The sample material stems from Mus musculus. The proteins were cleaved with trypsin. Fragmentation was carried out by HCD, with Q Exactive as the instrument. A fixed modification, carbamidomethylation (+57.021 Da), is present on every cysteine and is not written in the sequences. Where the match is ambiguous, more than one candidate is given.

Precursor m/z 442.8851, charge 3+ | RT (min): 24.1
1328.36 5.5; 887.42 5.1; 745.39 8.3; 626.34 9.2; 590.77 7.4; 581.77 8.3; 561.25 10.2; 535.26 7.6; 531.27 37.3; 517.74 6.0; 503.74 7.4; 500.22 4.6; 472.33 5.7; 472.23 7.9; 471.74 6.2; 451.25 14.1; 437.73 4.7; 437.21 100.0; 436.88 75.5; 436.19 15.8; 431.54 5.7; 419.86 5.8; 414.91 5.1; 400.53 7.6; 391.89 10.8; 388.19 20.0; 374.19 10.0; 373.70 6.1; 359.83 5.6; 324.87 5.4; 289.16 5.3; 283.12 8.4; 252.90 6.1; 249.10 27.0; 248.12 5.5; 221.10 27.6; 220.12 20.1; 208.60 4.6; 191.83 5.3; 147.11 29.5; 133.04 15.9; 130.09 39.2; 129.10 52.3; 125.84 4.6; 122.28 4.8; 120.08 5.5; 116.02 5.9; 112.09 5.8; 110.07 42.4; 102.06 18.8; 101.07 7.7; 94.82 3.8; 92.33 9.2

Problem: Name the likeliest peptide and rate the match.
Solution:
* QHCRPLVCEK	99%

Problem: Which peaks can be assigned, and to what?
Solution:
y_1	147.11
y_3	436.19
y_4	535.26
y_6	745.39
y_7^2	451.25
y_8^2	531.27
b_9^2	590.77
y_1-H2O	129.10
y_1-NH3	130.09
b_2-H2O	248.12
b_2-NH3	249.10
b_4-NH3^2	283.12
b_6-NH3^2	388.19
b_7-NH3^2	437.73
b_8-NH3^2	517.74
b_9-H2O^2	581.77
a_1	101.07
precursor-H2O^3	436.88
precursor-NH3^3	437.21
E immonium	102.06
H immonium	110.07
R-NH3 immonium	112.09
C(cam) immonium	133.04

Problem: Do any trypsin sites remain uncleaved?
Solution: None present.